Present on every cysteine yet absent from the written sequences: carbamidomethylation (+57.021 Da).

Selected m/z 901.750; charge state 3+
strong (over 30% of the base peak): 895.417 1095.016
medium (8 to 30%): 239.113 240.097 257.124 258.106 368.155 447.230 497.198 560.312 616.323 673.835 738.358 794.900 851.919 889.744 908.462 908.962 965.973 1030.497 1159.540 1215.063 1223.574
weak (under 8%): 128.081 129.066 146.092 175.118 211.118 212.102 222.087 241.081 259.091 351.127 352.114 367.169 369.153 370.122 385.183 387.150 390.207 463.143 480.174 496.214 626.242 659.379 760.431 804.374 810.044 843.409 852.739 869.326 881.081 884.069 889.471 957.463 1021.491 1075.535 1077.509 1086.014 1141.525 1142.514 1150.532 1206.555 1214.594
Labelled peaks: 175.118 [y1+], 390.207 [y4+], 447.230 [y5+], 560.312 [y6+], 659.379 [y7+], 760.431 [y8+], 889.471 [y9+], 1075.535 [y11+], 616.323 [y12++], 673.835 [y13++], 738.358 [y14++], 794.900 [y15++], 851.919 [y16++], 908.462 [y17++], 965.973 [y18++], 1030.497 [y19++], 1095.016 [y20++], 1159.540 [y21++], 1223.574 [y22++], 257.124 [b2+], 385.183 [b3+], 843.409 [y16-NH3++], 957.463 [y18-NH3++], 1021.491 [y19-H2O++], 1086.014 [y20-H2O++], 1150.532 [y21-H2O++], 1215.063 [y22-NH3++], 239.113 [b2-H2O+], 240.097 [b2-NH3+], 367.169 [b3-H2O+], 368.155 [b3-NH3+], 496.214 [b4-H2O+], 497.198 [b4-NH3+], 626.242 [b5-NH3+], 869.326 [b7-H2O+], 895.417 [prec-H2O+++], 241.081 [int. EE-H2O], 258.106 [int. QE], 259.091 [int. EE], 387.150 [int. QEE], 908.962 [y17++ M+1]
Assignment: QQQEEEDLNLEDRGEETVLGGGTR with an M+1 precursor (very likely, 90%)
Chemical formula: C108H176N34O47
Share of listed intensity explained: 86%
Bond coverage: 19 of 23
Protein: G patch domain-containing protein 4 (GPATCH4, Q5T3I0)
Location: 340-363
Precursor neutral mass: 2702.228 Da (M+1 peak)
Residues whose order the peaks leave open: G14-E15, G21-T23

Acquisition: The sample is from Homo sapiens. Digestion protease: trypsin. Peptides were fragmented with HCD.